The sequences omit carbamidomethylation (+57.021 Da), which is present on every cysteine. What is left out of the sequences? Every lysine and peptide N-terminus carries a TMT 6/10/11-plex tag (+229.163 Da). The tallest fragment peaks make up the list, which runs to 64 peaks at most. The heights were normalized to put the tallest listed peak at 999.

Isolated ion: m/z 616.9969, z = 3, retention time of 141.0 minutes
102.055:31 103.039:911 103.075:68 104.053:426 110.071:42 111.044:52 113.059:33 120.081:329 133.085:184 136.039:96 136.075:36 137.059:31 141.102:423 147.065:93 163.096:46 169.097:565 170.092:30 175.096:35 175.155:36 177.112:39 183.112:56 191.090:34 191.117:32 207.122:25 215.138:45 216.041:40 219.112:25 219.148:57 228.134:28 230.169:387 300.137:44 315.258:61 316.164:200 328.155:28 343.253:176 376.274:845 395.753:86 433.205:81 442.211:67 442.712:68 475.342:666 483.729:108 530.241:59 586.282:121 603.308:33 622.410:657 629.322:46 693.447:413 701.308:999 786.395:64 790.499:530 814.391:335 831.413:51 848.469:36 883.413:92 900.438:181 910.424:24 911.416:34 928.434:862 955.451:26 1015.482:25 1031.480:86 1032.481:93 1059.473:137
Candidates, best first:
#1 LY[Phospho]DLNMPAFVK, probability 0.99
Modifications: phosphorylation on Y2 | Precursor mass error: +1.4 ppm | Matched intensity: 77% | From protein: SH2/SH3 adapter protein Nck1 (Nck1, Q99M51) | Protein positions: 104-114 | Neutral mass: 1847.969 Da | Order taken from the database: none
Ion assignments: 376.274 (y1), 475.342 (y2), 622.410 (y3), 693.447 (y4), 790.499 (y5), 395.753 (y5(2+)), 343.253 (b1), 586.282 (b2), 701.308 (b3), 814.391 (b4), 928.434 (b5), 1059.473 (b6), 910.424 (b5-H2O), 911.416 (b5-NH3), 315.258 (a1), 786.395 (a4), 900.438 (a5), 1031.480 (a6), 141.102 (internal PA-CO), 169.097 (internal PA), 191.117 (internal AF-CO), 219.112 (internal AF), 228.134 (internal LN), 300.137 (internal MPA), 316.164 (internal PAF), 104.053 (Imm-M), 120.081 (Imm-F), 136.075 (Imm-Y), 216.041 (Imm-Y(ph)), 230.169 (tag ion), 1032.481 (a6+i)

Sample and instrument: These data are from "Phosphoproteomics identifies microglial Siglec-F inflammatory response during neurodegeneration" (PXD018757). This one is from Mus musculus. Digestion enzyme: trypsin. Peptide fragmentation: HCD.